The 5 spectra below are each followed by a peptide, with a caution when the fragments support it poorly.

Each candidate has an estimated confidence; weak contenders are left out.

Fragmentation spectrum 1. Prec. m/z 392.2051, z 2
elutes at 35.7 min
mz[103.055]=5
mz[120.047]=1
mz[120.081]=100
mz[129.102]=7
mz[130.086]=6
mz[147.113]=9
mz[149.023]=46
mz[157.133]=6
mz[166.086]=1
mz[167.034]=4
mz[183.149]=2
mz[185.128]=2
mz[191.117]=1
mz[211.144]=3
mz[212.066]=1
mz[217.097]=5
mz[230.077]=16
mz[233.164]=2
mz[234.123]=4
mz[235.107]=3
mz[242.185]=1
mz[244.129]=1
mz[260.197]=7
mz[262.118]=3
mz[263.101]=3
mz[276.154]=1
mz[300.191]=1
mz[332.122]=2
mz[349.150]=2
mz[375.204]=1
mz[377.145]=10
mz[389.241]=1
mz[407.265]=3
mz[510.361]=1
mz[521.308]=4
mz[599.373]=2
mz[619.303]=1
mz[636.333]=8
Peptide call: DGFGFIK
Chance of being right: 0.30
Other candidates: none
Fragment matches: 147.113 (y1); 260.197 (y2); 407.265 (y3); 377.145 (b4); 129.102 (y1-18); 130.086 (y1-17); 242.185 (y2-18); 349.150 (a4); 262.118 (GFG internal); 120.081 (imm. F)

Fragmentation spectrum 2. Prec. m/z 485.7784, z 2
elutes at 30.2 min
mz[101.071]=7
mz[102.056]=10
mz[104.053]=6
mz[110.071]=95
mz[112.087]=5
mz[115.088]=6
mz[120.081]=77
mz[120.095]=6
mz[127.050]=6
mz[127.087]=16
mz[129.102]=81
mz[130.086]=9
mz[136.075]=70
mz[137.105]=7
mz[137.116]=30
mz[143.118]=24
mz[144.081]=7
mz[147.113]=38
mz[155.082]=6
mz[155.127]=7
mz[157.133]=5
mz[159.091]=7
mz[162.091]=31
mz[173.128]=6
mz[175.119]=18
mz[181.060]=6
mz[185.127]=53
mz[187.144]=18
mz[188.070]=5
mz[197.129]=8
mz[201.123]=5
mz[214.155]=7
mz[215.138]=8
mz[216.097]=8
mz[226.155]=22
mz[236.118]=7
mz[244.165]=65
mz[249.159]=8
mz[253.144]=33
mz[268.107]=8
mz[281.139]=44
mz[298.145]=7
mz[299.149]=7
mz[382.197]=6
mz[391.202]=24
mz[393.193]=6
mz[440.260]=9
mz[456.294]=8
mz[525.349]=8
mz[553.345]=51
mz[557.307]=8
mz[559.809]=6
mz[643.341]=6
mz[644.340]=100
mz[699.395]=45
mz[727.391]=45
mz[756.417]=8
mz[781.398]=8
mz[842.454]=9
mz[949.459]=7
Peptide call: unidentified

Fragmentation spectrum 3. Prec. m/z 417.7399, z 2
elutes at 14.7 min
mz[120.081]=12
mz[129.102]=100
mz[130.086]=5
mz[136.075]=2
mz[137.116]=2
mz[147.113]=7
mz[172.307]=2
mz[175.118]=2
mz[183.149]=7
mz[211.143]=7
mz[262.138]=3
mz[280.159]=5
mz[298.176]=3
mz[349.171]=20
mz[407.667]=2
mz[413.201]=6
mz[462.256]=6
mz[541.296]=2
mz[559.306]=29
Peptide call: FKPLSDK
Chance of being right: 0.90
Other candidates: none
Share of listed intensity explained: 96%
Cleavages seen: 5 of 6
Residues whose order the peaks leave open: F1-K2
Fragment matches: 147.113 (y1); 262.138 (y2); 349.171 (y3); 462.256 (y4); 559.306 (y5); 280.159 (y5(2+)); 129.102 (y1-18); 130.086 (y1-17); 541.296 (y5-18); 183.149 (PL-28 internal); 211.143 (PL internal); 298.176 (PLS internal); 413.201 (PLSD internal); 120.081 (imm. F)

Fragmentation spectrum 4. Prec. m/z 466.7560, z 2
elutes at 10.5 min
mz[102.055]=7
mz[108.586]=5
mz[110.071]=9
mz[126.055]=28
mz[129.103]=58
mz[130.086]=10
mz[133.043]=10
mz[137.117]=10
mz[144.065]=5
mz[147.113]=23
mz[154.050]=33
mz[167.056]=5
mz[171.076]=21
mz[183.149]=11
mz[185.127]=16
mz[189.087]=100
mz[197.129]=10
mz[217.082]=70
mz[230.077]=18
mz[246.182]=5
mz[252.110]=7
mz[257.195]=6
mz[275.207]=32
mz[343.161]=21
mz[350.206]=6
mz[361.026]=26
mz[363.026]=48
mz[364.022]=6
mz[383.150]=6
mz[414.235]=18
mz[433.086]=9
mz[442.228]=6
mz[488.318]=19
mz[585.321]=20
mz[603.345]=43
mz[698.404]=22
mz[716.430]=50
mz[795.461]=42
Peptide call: SEIDNVKK
Chance of being right: 0.90
Other candidates: none
Share of listed intensity explained: 58%
Cleavages seen: 5 of 7
Residues whose order the peaks leave open: S1-E2, N5-V6
Fragment matches: 147.113 (y1); 275.207 (y2); 488.318 (y4); 603.345 (y5); 716.430 (y6); 217.082 (b2); 129.103 (y1-18); 130.086 (y1-17); 257.195 (y2-18); 350.206 (y6-17(2+)); 414.235 (y7-18(2+)); 189.087 (a2); 230.077 (DN internal); 343.161 (IDN internal); 442.228 (IDNV internal); 102.055 (imm. E)

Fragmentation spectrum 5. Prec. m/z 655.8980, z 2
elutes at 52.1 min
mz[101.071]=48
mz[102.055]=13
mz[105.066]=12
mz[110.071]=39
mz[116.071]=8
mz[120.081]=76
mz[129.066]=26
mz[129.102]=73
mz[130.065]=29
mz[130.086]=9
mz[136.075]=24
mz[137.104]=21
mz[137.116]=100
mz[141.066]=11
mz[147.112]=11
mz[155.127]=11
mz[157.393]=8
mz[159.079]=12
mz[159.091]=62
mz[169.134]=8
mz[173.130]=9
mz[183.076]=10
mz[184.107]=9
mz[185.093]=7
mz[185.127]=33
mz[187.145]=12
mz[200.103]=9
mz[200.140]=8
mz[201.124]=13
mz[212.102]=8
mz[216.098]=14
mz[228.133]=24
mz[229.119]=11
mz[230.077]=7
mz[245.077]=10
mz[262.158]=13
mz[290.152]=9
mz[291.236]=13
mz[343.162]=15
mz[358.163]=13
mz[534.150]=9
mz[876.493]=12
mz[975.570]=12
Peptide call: unidentified

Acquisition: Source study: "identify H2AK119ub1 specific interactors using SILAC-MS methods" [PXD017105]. Sampled organism(s): Homo sapiens. Experimental condition: strain: HEK293T; material: nuclear extract pull-down; extract: mononucleosome pull-down, in-gel digest; bait: H2AK119ub1 mononucleosome and unmodified H2A mononucleosome mixed. enzyme=trypsin. Peptides were fragmented with HCD and the spectra were recorded on Q Exactive.